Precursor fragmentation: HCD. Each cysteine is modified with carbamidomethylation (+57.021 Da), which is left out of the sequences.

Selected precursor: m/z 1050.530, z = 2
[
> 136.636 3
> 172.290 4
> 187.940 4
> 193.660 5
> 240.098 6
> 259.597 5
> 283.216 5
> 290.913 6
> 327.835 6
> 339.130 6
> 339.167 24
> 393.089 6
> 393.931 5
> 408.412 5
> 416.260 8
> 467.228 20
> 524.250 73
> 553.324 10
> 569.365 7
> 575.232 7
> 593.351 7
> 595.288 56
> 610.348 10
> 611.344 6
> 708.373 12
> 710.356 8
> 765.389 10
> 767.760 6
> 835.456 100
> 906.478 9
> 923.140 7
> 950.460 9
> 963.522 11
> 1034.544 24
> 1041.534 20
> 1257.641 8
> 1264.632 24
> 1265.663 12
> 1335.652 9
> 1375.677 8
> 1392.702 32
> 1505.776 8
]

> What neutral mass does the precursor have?
The calculation (m/z − 1.00728) × 2 returns 2099.045 Da.

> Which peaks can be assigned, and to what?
{"y7": 835.46, "b6": 524.25, "b7": 595.29, "y13": 1392.70, "b3": 339.17, "y11": 1264.63, "y9": 1034.54, "b5": 467.23, "prec-H2O 2+": 1041.53, "b8": 708.37, "y8": 963.52, "y5": 610.35, "b9": 765.39, "y4": 553.32, "y12": 1335.65, "y3": 416.26, "y13-NH3": 1375.68, "y14": 1505.78, "b2": 240.10}

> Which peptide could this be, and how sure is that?
  [Gln->pyro-Glu]-QQVAGGALGATEAQPQGHLQR (prob. 90%)

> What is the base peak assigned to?
The peak at m/z 835.456 comes from y7, that is, the last 7 residues (PQGHLQR), charge 1+.

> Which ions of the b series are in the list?
b2, b3, b5, b6, b7, b8 and b9.

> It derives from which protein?
Class A basic helix-loop-helix protein 15 (BHLHA15, Q7RTS1), residues 157 to 177.

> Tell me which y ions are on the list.
y3, y4, y5, y7, y8, y9, y11, y12, y13 and y14.